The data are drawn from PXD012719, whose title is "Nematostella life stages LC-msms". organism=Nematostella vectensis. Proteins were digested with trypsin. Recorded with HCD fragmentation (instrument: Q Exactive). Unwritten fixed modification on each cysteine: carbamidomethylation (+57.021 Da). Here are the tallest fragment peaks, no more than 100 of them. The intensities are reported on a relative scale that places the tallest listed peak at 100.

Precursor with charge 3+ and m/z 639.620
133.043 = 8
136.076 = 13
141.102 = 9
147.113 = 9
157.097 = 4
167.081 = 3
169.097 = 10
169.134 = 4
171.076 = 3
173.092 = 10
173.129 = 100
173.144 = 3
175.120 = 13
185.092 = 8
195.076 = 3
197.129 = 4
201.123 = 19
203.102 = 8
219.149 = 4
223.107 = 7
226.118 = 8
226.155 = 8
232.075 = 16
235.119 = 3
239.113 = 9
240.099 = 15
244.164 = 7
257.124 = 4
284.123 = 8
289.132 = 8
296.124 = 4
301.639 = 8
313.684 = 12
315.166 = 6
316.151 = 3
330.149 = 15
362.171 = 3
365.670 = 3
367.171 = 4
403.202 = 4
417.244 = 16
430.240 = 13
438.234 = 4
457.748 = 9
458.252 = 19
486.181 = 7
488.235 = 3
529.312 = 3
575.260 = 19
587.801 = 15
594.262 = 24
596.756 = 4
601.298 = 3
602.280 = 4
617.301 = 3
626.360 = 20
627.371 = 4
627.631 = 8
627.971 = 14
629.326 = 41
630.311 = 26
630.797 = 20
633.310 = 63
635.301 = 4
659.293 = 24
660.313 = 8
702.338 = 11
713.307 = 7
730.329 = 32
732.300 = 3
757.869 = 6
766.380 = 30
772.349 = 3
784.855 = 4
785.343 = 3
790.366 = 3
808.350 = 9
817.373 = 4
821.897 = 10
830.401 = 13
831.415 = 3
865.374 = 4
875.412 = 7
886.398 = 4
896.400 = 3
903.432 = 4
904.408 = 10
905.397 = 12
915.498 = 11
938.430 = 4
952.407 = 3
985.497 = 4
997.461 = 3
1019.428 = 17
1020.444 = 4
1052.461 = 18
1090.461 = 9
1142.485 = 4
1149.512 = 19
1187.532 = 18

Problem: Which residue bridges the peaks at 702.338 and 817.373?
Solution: Observed difference: 115.035. Matching residue: aspartate (D). Residue mass: 115.027.

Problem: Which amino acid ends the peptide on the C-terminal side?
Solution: K, that is, lysine.

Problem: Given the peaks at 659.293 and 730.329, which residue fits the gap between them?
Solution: With a residue mass of 71.037, alanine (A) matches the gap of 71.036.

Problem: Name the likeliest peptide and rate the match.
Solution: KAAGCNGAPADSDTYYQK [secure]

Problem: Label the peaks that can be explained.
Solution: 730.329 is b8; 594.262 is y10^2+; 659.293 is b7; 1187.532 is y10; 1019.428 is y8; 330.149 is b7^2+; 136.076 is imm(Y); 702.338 is y5; 904.408 is y7; 1090.461 is y9; 147.113 is y1; 226.118 is internal GAP; 284.123 is internal PAD; 133.043 is imm(C(cam)); 301.639 is b6^2+; 713.307 is b8-17; 486.181 is internal PADSD; 602.280 is b6; 438.234 is y3; 817.373 is y6; 886.398 is y7-18; 601.298 is y4; 365.670 is b8^2+; 488.235 is b5

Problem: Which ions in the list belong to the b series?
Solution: b5, b6, b7 and b8.

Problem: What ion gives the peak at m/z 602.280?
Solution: mz=602.280; ion=b6; description=the first 6 residues (KAAGCN), charge 1+

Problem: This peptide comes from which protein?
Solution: Tetraspanin (NEMVEDRAFT_v1g233307, A7SK24), residues 180 to 197.